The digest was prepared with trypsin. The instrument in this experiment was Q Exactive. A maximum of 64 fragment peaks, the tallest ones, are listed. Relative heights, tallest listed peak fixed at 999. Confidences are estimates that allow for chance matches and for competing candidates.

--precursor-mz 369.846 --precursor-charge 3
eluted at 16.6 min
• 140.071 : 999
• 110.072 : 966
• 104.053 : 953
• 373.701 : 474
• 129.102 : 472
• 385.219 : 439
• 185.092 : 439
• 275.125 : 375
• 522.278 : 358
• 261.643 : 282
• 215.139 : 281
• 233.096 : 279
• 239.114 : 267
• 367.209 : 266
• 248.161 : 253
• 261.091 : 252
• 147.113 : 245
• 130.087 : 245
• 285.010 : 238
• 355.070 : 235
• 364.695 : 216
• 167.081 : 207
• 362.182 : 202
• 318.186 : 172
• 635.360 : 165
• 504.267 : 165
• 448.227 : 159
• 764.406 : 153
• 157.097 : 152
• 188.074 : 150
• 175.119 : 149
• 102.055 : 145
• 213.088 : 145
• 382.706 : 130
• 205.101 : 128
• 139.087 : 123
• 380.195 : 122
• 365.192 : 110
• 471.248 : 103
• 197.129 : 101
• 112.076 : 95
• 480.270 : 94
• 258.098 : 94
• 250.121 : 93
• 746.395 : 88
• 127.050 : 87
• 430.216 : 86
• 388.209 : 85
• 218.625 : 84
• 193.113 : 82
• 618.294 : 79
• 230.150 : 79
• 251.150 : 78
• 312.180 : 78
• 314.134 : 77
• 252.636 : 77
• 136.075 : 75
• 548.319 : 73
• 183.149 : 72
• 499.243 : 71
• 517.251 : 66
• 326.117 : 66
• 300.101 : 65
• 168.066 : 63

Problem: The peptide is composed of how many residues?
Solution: Residue count: 9.

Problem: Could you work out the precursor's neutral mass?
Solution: 1106.516 Da, the result of (m/z minus 1.00728) times 3.

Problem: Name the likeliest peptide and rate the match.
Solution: (-17.03)-QTMEIHHTK
ID confidence: secure, 99%

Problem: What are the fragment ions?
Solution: 110.072 = imm H | 104.053 = imm M | 373.701 = y6-H2O^2 | 129.102 = y1-H2O | 385.219 = y3 | 185.092 = a2 | 275.125 = HH internal | 522.278 = y4 | 261.643 = y4^2 | 233.096 = TM internal | 239.114 = HT internal | 367.209 = y3-H2O | 248.161 = y2 | 261.091 = ME internal | 147.113 = y1 | 130.087 = y1-NH3 | 362.182 = EIH-H2O internal | 318.186 = y5^2 | 635.360 = y5 | 504.267 = y4-H2O | 448.227 = y7^2 | 764.406 = y6 | 102.055 = imm E | 213.088 = b2 | 382.706 = y6^2 | 205.101 = TM-CO internal | 380.195 = EIH internal | 746.395 = y6-H2O | 388.209 = IHH internal | 193.113 = y3^2 | 230.150 = y2-H2O | 251.150 = IH internal | 252.636 = y4-H2O^2 | 517.251 = EIHH internal | 326.117 = b3-H2O

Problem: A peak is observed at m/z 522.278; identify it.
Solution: The ion y4 accounts for m/z 522.278: the last 4 residues (HHTK), charge 1+.